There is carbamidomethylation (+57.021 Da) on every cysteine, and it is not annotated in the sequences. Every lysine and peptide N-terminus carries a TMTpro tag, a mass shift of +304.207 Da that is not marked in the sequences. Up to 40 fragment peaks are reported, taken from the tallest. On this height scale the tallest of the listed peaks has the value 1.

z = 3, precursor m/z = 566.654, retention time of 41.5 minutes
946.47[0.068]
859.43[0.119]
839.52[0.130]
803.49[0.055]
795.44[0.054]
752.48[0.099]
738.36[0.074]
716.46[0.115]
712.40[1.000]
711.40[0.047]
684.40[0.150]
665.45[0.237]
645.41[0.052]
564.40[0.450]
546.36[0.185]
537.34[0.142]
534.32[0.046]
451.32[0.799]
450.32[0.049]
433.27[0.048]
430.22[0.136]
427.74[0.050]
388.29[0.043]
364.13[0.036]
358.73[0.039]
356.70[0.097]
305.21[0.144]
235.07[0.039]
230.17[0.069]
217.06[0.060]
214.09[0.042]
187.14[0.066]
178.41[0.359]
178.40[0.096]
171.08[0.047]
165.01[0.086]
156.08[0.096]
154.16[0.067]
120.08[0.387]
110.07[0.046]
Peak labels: imm F at 120.08; internal-M[Oxidation]S-H2O at 217.06; internal-M[Oxidation]S at 235.07; tag ion at 305.21; y1 at 451.32; a2 at 537.34; y2 at 564.40; y3 at 665.45; a3 at 684.40; b3 at 712.40; y4 at 752.48; b4-CH4SO at 795.44; y5 at 839.52; b4 at 859.43; b5 at 946.47
Likeliest peptide: PYFM[Oxidation]SSTLK
Reliability: 0.99
Chemical formula: C66[13C]14H126N12[15N]4O21S
Theoretical neutral mass: 1696.9355 Da
Explained intensity: 65%
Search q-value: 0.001
Taxon: Homo sapiens
Residues whose order the peaks leave open: P1-F3

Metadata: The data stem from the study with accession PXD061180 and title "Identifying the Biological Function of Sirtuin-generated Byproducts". The specimen is from Homo sapiens. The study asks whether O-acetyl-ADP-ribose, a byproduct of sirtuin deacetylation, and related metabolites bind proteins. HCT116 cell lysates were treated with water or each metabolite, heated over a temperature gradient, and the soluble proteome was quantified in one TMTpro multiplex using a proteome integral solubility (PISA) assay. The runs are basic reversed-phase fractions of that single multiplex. Sample conditions: strain: HCT116; material: cell lysate; extract: soluble fraction after 48-58 °C heat gradient; multiplexed treatments: water control, O-acetyl-ADP-ribose, ADP-ribose, nicotinamide, NAD, AMP (1 mM each). The digest was prepared with trypsin. The fragmentation method was HCD, and the measurements were made on Orbitrap Fusion Lumos.